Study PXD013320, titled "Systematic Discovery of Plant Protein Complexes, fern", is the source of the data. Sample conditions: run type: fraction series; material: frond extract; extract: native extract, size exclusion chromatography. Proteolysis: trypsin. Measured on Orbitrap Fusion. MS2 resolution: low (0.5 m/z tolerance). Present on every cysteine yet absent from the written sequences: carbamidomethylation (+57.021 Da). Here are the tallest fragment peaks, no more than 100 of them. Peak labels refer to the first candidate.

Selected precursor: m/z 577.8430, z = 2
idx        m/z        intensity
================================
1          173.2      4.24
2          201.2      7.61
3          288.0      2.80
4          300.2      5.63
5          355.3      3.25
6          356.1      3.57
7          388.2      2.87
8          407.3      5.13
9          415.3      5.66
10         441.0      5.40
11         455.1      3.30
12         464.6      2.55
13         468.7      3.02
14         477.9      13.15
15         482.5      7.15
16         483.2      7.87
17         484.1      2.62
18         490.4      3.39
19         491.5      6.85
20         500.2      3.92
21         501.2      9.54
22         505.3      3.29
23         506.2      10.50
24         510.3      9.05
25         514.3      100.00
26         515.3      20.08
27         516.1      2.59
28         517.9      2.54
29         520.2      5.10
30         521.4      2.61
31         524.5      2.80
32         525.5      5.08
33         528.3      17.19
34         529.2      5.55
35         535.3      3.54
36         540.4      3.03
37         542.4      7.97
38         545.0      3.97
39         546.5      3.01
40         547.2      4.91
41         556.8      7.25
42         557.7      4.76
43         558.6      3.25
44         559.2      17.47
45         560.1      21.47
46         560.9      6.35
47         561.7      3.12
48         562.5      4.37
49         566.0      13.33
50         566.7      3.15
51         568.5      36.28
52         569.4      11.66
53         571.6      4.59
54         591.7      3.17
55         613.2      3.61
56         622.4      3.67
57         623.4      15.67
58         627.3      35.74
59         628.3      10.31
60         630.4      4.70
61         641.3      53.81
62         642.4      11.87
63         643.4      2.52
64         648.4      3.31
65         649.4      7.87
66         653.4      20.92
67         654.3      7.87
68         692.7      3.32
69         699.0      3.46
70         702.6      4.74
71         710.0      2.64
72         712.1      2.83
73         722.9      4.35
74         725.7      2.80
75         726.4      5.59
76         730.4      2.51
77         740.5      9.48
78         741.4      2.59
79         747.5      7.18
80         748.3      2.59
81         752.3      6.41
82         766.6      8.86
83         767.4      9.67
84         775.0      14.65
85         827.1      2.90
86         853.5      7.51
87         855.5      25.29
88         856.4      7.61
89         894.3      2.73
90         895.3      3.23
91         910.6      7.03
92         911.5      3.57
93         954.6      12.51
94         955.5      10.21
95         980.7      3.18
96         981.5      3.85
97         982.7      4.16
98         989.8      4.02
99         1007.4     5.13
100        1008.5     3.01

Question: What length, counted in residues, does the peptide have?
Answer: Residue count: 10.

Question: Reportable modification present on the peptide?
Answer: No, none to report.

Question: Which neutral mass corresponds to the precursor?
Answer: 1153.671 Da; that is (m/z − 1.00728) times 2.

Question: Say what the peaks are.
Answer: {"514.3": "y4", "627.3": "y5", "740.5": "y6", "855.5": "y7", "954.6": "y8", "477.9": "y8 2+", "300.2": "b3", "415.3": "b4", "528.3": "b5", "641.3": "b6", "510.3": "b5-H2O", "623.4": "b6-H2O", "568.5": "parent-H2O 2+", "515.3": "y4 isotope", "529.2": "b5 isotope", "628.3": "y5 isotope", "642.4": "b6 isotope", "741.4": "y6 isotope", "856.4": "y7 isotope"}

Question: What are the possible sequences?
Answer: {"SLVDLLPEIR": "almost certain, 99%"}

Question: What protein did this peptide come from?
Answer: Mg-protoporphyrin IX chelatase (KP509_35G036500, A0A8T2QFQ5), residues 130 to 139.

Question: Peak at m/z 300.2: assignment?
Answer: m/z 300.2 is b3: the first 3 residues (SLV), charge 1+.